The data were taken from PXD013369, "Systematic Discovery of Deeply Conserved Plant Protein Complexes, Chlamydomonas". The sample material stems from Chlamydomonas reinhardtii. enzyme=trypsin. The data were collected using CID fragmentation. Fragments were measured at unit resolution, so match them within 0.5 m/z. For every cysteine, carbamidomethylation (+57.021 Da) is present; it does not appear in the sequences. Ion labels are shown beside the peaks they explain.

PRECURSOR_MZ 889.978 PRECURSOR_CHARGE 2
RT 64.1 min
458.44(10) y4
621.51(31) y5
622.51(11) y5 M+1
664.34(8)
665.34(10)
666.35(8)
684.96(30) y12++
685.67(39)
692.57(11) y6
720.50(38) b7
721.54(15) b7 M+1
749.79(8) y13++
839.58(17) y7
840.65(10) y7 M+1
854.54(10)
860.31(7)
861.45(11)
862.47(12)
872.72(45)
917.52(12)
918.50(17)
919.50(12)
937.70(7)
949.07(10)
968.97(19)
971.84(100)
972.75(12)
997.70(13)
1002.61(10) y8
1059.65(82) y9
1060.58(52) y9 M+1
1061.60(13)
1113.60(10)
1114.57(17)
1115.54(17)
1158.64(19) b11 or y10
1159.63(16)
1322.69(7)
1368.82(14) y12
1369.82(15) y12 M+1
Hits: {"[Gln->pyro-Glu]-QVAEPLVGYFAYGLLR": 0.99}
PTMs: cyclisation to pyroglutamate on the N-terminus | Formula: C86H127N19O22 | Monoisotopic mass: 1777.9403 Da | Explained intensity: 46% | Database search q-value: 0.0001 | Protein's organism: Chlamydomonas reinhardtii | Precursor neutral mass: 1777.941 Da | Order not shown by the fragments: Q1-A3, P5-V7, G13-R16